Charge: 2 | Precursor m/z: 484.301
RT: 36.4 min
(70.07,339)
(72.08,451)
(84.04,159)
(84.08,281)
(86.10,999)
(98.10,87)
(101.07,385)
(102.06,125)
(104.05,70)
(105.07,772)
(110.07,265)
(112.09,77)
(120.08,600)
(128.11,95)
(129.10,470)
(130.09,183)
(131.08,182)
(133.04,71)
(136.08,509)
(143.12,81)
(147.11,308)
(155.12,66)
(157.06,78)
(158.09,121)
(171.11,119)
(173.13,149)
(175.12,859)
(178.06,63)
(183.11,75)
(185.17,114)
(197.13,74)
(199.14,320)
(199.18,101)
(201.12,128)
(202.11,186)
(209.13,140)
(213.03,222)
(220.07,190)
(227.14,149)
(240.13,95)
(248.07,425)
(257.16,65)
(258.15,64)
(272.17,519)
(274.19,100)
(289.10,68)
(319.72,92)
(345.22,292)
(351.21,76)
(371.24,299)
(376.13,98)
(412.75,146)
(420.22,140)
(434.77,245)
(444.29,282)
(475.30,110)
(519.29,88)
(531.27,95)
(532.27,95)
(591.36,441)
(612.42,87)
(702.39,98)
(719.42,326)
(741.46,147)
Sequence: [Delta:H(2)C(2)]-VTEKIPVR (fair)
Precursor neutral mass: 966.587 Da
Ion assignments: 70.07 -> Imm-P, 72.08 -> Imm-V, 84.04 -> Imm-E-H2O, 84.08 -> Imm-K-NH3, 86.10 -> Imm-L/I, 98.10 -> a1, 102.06 -> Imm-E, 112.09 -> Imm-R-NH3, 158.09 -> y1-NH3, 175.12 -> y1, 199.14 -> a2, 209.13 -> b2-H2O, 227.14 -> b2, 257.16 -> y2-NH3, 274.19 -> y2, 371.24 -> y3, 412.75 -> y7-H2O 2+, 475.30 -> p-H2O 2+, 612.42 -> y5, 741.46 -> y6

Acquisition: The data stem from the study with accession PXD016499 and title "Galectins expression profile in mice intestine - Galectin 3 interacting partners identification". Sample species: Mus musculus. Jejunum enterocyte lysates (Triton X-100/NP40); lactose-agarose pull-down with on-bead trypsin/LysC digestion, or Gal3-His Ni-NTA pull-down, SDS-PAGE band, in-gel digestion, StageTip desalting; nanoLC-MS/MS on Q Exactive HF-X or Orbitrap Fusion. The sample: strain: C57BL/6; material: jejunum enterocytes. The digesting enzyme was trypsin. The peptide ions were fragmented by HCD.